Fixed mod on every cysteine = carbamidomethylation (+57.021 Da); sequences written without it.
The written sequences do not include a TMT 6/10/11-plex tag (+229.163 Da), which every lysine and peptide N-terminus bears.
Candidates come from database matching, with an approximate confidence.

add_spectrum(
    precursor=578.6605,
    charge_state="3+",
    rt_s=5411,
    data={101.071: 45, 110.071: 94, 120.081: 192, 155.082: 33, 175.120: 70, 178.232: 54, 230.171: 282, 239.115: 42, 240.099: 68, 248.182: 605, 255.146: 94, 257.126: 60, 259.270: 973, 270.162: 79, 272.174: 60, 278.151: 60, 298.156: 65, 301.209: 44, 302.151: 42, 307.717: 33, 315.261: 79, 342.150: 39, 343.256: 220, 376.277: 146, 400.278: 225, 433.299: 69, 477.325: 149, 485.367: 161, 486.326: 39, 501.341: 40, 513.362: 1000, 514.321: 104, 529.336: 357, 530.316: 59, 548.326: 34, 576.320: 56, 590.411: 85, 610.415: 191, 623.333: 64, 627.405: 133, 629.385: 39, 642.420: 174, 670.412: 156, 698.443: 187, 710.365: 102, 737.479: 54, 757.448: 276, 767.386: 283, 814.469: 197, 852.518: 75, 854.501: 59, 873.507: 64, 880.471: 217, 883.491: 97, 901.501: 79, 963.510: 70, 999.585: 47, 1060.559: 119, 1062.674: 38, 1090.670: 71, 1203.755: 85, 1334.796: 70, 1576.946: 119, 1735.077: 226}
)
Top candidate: IGLPPM(ox)IGSGFFPR
ID confidence: confident
Competing matches: none
Modifications: oxidation on M6
Monoisotopic mass: 1732.9537 Da
Backbone bonds with an ion: 10 of 13
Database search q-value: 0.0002
Source protein: Uncharacterized HTH-type transcriptional regulator YwbI (ywbI, P39592)
Residues: 95-108
Identified fragments: imm. F = 120.081 | y1 = 175.120 | cleaved tag = 230.171 | y2-NH3 = 255.146 | y2 = 272.174 | a1 = 315.261 | int PPM(ox) = 342.150 | b1 = 343.256 | b2 = 400.278 | a3 = 485.367 | b3 = 513.362 | b4 = 610.415 | y5 = 623.333 | y6 = 710.365 | y7 = 767.386 | b6 = 854.501 | y8 = 880.471 | y9-CH4SO = 963.510 | y10-CH4SO = 1060.559

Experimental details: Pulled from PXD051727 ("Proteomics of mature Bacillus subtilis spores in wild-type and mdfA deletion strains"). Taxon: Bacillus subtilis PY79. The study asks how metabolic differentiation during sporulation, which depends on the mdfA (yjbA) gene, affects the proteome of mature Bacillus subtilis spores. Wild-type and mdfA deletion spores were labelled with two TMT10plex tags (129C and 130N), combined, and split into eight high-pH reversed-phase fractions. Recorded for this sample: strain: PY79; material: mature spores; extract: high pH reversed-phase peptide fraction; fraction: 8. Digested with trypsin. Acquisition instrument: Orbitrap Fusion.